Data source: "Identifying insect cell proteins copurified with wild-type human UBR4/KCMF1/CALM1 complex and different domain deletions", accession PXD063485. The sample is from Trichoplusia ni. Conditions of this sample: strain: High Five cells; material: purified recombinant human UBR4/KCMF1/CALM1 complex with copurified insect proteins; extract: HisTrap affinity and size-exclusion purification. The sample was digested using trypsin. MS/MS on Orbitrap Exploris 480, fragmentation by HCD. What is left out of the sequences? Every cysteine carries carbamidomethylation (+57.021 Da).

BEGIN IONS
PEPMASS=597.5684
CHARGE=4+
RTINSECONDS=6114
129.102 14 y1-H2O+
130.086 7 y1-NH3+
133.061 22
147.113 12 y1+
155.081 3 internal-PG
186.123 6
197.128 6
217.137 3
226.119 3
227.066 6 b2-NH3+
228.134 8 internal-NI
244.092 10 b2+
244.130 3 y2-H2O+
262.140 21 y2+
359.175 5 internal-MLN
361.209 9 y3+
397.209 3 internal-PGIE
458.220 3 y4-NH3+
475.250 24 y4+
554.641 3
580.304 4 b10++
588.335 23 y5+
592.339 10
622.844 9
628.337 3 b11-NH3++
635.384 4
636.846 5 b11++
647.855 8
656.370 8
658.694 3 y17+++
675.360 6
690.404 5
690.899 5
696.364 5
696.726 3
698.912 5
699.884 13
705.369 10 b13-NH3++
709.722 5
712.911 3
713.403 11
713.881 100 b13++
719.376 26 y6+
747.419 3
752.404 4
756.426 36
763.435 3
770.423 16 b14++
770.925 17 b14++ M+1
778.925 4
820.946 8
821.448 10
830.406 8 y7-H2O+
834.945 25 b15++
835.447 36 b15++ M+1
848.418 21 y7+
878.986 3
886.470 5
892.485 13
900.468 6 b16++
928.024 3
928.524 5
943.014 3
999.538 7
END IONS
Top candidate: DQGLTRAFRNIPGIEMLNVDK
Reliability: high, 99%
Monoisotopic mass: 2386.2427 Da | Error: +0.7 ppm | Cleavages seen: 12 of 20 | Protein match: 60S ribosomal protein L4 (LOC113508986, A0A7E5X5U8) | Taxon: Trichoplusia ni | Precursor neutral mass: 2386.244 Da | Order not fixed by the main ion series: D1-Q2, G3-L4, T5-N10, P12-G13